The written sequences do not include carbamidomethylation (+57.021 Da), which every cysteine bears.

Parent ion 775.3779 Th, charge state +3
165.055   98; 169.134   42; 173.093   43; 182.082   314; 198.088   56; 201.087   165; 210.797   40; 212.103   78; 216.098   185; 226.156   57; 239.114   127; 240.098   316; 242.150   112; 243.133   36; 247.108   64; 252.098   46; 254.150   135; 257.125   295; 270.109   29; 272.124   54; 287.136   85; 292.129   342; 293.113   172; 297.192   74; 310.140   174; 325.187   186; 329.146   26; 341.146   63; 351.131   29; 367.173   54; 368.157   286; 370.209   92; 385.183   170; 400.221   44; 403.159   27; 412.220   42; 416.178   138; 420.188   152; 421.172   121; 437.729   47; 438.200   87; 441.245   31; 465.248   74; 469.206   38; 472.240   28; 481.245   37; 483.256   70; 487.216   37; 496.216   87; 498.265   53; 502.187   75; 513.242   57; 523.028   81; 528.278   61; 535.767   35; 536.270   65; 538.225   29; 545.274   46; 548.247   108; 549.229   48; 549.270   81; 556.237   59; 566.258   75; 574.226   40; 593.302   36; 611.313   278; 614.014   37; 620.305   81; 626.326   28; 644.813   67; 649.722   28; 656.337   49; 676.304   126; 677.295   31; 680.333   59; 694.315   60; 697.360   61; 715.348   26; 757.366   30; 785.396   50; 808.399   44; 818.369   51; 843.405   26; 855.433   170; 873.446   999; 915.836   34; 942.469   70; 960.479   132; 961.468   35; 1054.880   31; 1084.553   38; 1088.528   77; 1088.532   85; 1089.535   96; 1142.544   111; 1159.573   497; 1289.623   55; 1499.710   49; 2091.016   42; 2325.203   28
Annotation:
m/z 173.093: int(AE-28)
m/z 182.082: y_1
m/z 198.088: int(SQ-18)
m/z 201.087: int(AE)
m/z 216.098: int(SQ)
m/z 226.156: a_3
m/z 242.150: int(LQ)
m/z 254.150: b_3
m/z 257.125: int(QQ)
m/z 272.124: int(AEA)
m/z 287.136: int(SAQ)
m/z 292.129: y_2-18
m/z 293.113: y_2-17
m/z 297.192: a_4
m/z 310.140: y_2
m/z 325.187: b_4
m/z 329.146: int(QAE)
m/z 370.209: int(LQQ)
m/z 385.183: int(QQQ)
m/z 400.221: int(SALQ)
m/z 412.220: b_5
m/z 416.178: int(SQAE)
m/z 420.188: y_3-18
m/z 421.172: y_3-17
m/z 438.200: y_3
m/z 441.245: int(ALQQ)
m/z 465.248: b_6-18
m/z 483.256: b_6
m/z 498.265: int(LQQQ)
m/z 513.242: int(QQQQ)
m/z 548.247: y_4-18
m/z 549.229: y_4-17
m/z 566.258: y_4
m/z 593.302: b_7-18
m/z 611.313: b_7
m/z 677.295: y_5-17
m/z 694.315: y_5
m/z 855.433: b_9-18
m/z 873.446: b_9
m/z 942.469: b_10-18
m/z 960.479: b_10
m/z 1088.532: b_11
m/z 1089.535: b_11 isotope
m/z 1142.544: b_12-17
m/z 1159.573: b_12
m/z 1499.710: b_16-18
Candidate sequences:
#1 GPVASAQYVSQAEASALQQQQY: secure
Modified residues: none
Chemical formula: C100H154N28O36
Mass error: +1.6 ppm
Bond coverage: 14 of 21
Source protein: Leukocyte receptor cluster member 8 (LENG8, Q96PV6)
Organism: Homo sapiens
Observed mass: 2323.112 Da
Order not shown by the fragments: G1-V3, Y8-V9, E13-L17

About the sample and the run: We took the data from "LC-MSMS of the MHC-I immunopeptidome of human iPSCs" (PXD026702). The origin of the sample is Homo sapiens. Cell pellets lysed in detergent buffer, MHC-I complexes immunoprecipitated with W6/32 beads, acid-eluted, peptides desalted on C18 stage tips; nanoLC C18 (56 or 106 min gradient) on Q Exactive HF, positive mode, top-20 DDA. Experimental condition: strain: Fibro-iPSC; material: cells; treatment: untreated; extract: MHC class I immunoprecipitation (W6/32). No protease digestion was performed before the peptides were measured. Instrument for these spectra: Q Exactive HF.